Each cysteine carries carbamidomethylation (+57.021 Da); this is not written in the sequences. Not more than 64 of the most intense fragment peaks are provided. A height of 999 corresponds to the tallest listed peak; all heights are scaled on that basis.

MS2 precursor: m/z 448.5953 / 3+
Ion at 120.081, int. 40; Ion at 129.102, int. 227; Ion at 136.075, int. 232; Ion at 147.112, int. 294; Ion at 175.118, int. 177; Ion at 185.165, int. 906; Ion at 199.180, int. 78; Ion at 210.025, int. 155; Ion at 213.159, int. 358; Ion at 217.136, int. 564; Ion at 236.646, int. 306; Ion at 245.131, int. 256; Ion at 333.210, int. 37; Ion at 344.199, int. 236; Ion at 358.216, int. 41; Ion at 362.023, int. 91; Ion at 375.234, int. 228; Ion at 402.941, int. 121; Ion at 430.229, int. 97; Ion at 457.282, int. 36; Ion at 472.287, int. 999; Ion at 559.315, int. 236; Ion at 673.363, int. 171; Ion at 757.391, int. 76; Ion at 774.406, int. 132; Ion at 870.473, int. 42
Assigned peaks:
mz,ion
175.118,y1 +R
375.234,y3 +SI
472.287,y4 +P
236.646,y4^2
559.315,y5 +S
673.363,y6 +N
774.406,y7 +T
213.159,b2 +LV
344.199,b3 +M
457.282,b4 +L
870.473,y8-17
185.165,a2
217.136,internal ML-28
245.131,internal ML
358.216,internal MLL
Candidates: {"LVMLLTNSPSIR": "high"}
Theoretical neutral mass: 1342.7643 Da; Precursor error: -0.1 ppm; Cleavages seen: 9 of 11; Organism: Pseudomonas putida; Residues whose order the peaks leave open: L1-V2, S10-I11

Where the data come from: Taxon: Pseudomonas putida KT2440. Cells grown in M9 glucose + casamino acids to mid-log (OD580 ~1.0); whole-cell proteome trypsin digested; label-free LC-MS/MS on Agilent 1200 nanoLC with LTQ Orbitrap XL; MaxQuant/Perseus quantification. The sample: strain: PaW85 (KT2440 isogenic); material: whole cells; genotype: rluA deletion; medium: M9 glucose + casamino acids; time: mid-log phase. Proteolysis was carried out with trypsin. Instrument for these spectra: LTQ Orbitrap XL.